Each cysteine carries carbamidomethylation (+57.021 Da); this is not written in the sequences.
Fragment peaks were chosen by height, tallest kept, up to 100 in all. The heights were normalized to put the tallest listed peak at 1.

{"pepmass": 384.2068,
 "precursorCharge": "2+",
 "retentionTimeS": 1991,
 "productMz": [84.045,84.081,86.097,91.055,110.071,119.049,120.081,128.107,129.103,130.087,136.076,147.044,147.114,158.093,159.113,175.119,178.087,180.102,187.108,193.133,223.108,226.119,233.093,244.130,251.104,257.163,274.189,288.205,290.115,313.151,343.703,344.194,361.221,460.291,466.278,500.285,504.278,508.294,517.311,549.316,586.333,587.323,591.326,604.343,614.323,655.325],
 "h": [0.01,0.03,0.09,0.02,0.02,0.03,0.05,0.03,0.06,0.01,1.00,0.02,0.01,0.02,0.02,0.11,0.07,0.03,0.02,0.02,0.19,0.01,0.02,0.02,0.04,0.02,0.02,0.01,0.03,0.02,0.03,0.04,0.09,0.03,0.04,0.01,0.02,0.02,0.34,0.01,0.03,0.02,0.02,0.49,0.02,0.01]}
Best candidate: YSGVSVR
Certainty: very strong
Could also be: none found
Mods: none | Monoisotopic mass: 766.3974 Da | Mass error: +2.2 ppm | Intensity explained: 79% | Cleavages seen: 6 of 6 | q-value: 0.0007 | Protein: Hemocytin (P98092) | Location: 3045-3051 | Measured neutral mass: 766.399 Da
Marked peaks: imm Y = 136.076, y1-NH3 = 158.093, internal VS-CO = 159.113, y1 = 175.119, internal VS = 187.108, a2 = 223.108, internal SGV-H2O = 226.119, b2-H2O = 233.093, internal SGV = 244.130, b2 = 251.104, y2-NH3 = 257.163, y2 = 274.189, b3-H2O = 290.115, y3-NH3 = 344.194, y3 = 361.221, y4 = 460.291, y5-NH3 = 500.285, y5 = 517.311, y6-H2O = 586.333, y6-NH3 = 587.323, y6 = 604.343

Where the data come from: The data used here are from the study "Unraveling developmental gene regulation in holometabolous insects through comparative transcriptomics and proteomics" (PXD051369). The sample derives from Bombyx mori. Sample conditions: material: whole animal; time: pupa, day 3 post-pupation; stage: pupa. Proteins were subjected to digestion with trypsin. Measured on Orbitrap Exploris 480 (HCD).